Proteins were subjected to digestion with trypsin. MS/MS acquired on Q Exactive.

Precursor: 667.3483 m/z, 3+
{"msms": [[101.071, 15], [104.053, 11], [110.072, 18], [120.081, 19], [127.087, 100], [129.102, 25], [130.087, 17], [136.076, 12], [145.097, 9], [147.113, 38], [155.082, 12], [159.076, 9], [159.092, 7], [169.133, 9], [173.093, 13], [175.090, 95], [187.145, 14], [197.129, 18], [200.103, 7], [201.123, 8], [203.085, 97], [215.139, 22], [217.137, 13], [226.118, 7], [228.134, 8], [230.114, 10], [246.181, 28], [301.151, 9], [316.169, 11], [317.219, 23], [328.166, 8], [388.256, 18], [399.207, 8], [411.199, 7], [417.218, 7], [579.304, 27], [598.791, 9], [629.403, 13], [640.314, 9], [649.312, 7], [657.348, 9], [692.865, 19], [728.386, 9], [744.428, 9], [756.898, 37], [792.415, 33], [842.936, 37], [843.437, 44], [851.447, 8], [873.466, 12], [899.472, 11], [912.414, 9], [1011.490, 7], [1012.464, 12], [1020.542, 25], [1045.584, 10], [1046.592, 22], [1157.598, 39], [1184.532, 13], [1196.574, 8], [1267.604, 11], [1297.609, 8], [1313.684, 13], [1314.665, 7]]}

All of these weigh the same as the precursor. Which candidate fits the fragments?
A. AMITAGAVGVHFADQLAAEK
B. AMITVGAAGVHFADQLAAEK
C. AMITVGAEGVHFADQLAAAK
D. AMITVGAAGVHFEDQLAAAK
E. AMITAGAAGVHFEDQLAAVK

The answer is AMITAGAAGVHFEDQLAAVK, option E.

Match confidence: 0.99
Peak labels:
y1	147.11
y2	246.18
y3	317.22
y4	388.26
y6	629.40
y7	744.43
y8	873.47
y9	1020.54
y10	1157.60
y10(2+)	579.30
y12	1313.68
y12(2+)	657.35
y13(2+)	692.87
y14(2+)	728.39
y15(2+)	756.90
y16(2+)	792.42
y17(2+)	842.94
y18(2+)	899.47
b2	203.09
b3	316.17
b4	417.22
b10	843.44
y1-H2O	129.10
y1-NH3	130.09
b4-H2O	399.21
a2	175.09
int(TA-CO)	145.10
int(TA-H2O)	155.08
int(TA)	173.09
int(IT-CO)	187.15
int(IT-H2O)	197.13
int(AGA)	200.10
int(IT)	215.14
int(AGV)	228.13
int(TAG)	230.11
int(TAGA)	301.15
immonium Q	101.07
immonium M	104.05
immonium H	110.07
immonium F	120.08